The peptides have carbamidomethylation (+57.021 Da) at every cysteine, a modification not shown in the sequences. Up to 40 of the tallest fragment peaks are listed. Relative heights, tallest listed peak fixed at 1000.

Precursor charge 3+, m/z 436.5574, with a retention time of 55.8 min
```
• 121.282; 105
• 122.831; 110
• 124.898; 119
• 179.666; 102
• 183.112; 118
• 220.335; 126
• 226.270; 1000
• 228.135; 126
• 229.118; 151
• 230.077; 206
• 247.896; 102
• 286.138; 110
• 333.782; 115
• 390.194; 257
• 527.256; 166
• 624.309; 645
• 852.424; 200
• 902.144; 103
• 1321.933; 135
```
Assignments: 390.194 -> y3; 527.256 -> y4; 624.309 -> y5; 852.424 -> y7; 229.118 -> b2; 286.138 -> b3; 228.135 -> internal GGL; 230.077 -> internal DGG
Leading candidate: LDGGLDIPHNEK (near certain, 99%)
Modified residues: none; Formula: C56H90N16O20; Calculated monoisotopic mass: 1306.6517 Da; Error: -1.0 ppm; Species: Chlamydomonas reinhardtii; Termini: one end was not made by the enzyme

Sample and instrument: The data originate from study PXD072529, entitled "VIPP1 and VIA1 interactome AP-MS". Species in the dataset: Synechocystis sp. PCC 6803 and Chlamydomonas reinhardtii. Experimental condition: extract: co-immunoprecipitation eluate, in-gel trypsin digest. Cleaved with trypsin. The spectra were recorded with HCD fragmentation.